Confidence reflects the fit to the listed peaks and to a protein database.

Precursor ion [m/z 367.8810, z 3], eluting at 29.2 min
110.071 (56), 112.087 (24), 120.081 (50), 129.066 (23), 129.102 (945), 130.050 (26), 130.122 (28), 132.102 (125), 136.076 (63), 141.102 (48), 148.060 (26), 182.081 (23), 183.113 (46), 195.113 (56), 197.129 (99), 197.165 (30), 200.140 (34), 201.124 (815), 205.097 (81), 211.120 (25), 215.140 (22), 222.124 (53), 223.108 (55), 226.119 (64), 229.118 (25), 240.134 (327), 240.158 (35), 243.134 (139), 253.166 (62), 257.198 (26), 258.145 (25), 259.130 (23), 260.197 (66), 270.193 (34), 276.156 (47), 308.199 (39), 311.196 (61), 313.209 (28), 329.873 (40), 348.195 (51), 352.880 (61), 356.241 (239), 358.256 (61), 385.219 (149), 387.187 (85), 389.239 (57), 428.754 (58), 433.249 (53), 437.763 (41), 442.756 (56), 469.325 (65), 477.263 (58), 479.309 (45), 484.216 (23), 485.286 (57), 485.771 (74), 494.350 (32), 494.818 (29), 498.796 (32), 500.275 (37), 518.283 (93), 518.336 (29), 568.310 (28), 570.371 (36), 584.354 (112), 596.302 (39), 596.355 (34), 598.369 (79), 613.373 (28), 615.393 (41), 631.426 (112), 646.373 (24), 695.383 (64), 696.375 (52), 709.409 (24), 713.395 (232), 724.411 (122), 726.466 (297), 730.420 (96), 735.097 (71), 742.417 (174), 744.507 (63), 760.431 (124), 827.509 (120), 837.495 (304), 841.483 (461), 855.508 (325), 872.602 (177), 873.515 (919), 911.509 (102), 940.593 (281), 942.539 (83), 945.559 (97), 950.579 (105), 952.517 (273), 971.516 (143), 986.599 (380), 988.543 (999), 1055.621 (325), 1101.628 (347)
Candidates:
1. DIRAKEKEL, probability 99%
Formula: C47H84N14O16
Monoisotopic mass: 1100.6190 Da
Precursor mass error: +2.0 ppm
Bond coverage: 8 of 8
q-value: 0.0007
Protein match: Ribosomal RNA processing protein 36 homolog (RRP36, Q96EU6)
Residues: 143-151
Protein's organism: Homo sapiens
Observed mass: 1100.621 Da
Peak identities:
mz,ion
873.515,y(7)
201.124,a(2)
841.483,b(7)
986.599,y(8)
1101.628,parent
855.508,y(7)-H2O
952.517,b(8)-H2O
356.241,int. RAK
713.395,b(6)
385.219,b(3)
243.134,y(2)-H2O
132.102,y(1)
584.354,b(5)
518.283,y(4)
387.187,int. EKE
485.771,b(8)++
469.325,int. IRAK
695.383,b(6)-H2O
389.239,y(3)
485.286,y(8)-NH3++
348.195,b(6)-H2O++
500.275,y(4)-H2O
229.118,b(2)
646.373,y(5)
112.087,R-NH3 immonium

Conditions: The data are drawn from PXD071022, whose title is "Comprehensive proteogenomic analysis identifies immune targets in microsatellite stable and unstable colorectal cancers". Sample origin: Homo sapiens. The sample: material: primary tumor tissue (colon); clinical group: colorectal signet ring cell carcinoma; extract: HLA class I peptides (W6/32 immunoprecipitation). No enzymatic digestion preceded the measurement of these peptides. Instrument: Orbitrap Ascend.